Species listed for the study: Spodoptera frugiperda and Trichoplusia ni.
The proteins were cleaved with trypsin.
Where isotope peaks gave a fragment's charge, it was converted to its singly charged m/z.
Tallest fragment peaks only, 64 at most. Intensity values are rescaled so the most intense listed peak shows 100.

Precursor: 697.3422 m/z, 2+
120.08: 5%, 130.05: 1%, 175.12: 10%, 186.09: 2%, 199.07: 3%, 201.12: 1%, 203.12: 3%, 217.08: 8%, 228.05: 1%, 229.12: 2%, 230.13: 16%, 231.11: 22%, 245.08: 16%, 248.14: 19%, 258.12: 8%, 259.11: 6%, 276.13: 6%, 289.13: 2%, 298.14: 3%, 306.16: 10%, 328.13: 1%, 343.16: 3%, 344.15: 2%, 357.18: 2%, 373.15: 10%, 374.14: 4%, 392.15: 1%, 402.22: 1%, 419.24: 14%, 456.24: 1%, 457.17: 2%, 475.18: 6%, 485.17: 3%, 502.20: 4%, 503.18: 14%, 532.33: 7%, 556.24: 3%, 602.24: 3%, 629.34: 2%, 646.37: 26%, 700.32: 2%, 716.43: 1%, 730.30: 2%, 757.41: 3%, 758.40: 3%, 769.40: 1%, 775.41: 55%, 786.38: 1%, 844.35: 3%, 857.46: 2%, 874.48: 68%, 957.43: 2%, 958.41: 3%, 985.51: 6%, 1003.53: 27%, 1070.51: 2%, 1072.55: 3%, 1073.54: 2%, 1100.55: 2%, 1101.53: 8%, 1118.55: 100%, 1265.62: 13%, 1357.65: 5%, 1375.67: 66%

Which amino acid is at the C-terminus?
Arginine (R)

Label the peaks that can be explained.
y1 +R = 175.12, y2 +M = 306.16, y3 +I = 419.24, y4 +I = 532.33, y5 +N = 646.37, y6 +E = 775.41, y7 +V = 874.48, y8 +E = 1003.53, y9 +N(+0.98) = 1118.55, y10 +F = 1265.62, b2 +QF = 276.13, y2-17 = 289.13, y3-17 = 402.22, y5-17 = 629.34, y6-18 = 757.41, y7-17 = 857.46, y8-18 = 985.51, y9-18 = 1100.55, y9-17 = 1101.53, b2-18 = 258.12, b2-17 = 259.11, b3-18 = 373.15, b3-17 = 374.14, b4-18 = 502.20, b4-17 = 503.18, b5-17 = 602.24, b6-18 = 730.30, b7-18 = 844.35, b8-18 = 957.43, b8-17 = 958.41, b9-18 = 1070.51, a2 = 248.14, int. EV-28 = 201.12, int. N(+0.98)E-28 = 217.08, int. EV = 229.12, int. N(+0.98)E = 245.08, int. VEN = 343.16, int. N(+0.98)EV = 344.15, int. ENI = 357.18, int. FN(+0.98)E = 392.15, int. VENI = 456.24, imm F = 120.08

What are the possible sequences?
{"QFN(+0.98)EVENIIMR": "99%"}